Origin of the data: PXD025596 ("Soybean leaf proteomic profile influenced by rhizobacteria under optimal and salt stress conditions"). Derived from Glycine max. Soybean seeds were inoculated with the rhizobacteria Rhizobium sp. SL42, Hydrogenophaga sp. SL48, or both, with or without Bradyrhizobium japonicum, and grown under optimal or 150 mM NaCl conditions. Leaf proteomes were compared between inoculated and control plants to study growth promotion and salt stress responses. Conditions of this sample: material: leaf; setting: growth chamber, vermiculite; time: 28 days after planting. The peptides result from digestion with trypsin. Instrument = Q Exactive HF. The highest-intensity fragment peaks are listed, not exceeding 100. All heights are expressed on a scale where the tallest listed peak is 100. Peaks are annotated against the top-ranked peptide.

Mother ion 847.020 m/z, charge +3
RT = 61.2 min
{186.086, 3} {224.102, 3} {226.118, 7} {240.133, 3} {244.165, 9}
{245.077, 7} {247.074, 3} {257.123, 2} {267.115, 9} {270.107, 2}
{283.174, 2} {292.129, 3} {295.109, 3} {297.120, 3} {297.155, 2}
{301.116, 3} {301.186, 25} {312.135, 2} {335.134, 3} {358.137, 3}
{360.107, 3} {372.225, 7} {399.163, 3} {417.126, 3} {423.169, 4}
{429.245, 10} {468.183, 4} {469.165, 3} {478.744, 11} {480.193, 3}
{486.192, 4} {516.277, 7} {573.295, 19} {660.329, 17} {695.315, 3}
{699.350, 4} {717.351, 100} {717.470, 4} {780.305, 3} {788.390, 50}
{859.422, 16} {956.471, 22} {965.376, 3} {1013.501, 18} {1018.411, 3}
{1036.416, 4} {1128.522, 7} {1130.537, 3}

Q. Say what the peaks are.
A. 244.165 -> y2, 301.186 -> y3, 372.225 -> y4, 429.245 -> y5, 516.277 -> y6, 573.295 -> y7, 660.329 -> y8, 717.351 -> y9, 788.390 -> y10, 859.422 -> y11, 956.471 -> y12, 478.744 -> y12++, 1013.501 -> y13, 1128.522 -> y14, 295.109 -> b2, 423.169 -> b3, 480.193 -> b4, 780.305 -> b8, 965.376 -> b11, 1036.416 -> b12, 283.174 -> y3-H2O, 699.350 -> y9-H2O, 1018.411 -> b12-H2O, 267.115 -> a2, 186.086 -> internal-QG, 226.118 -> internal-GPA, 240.133 -> internal-PAA, 245.077 -> internal-DE, 247.074 -> internal-MD, 257.123 -> internal-QGA, 270.107 -> internal-DGP, 292.129 -> internal-YQ, 297.155 -> internal-GPAA, 301.116 -> internal-AGGD, 417.126 -> internal-DEDG

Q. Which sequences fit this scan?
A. MYQGAGGDAGGAMDEDGPAAGSGSGAGPK, 0.99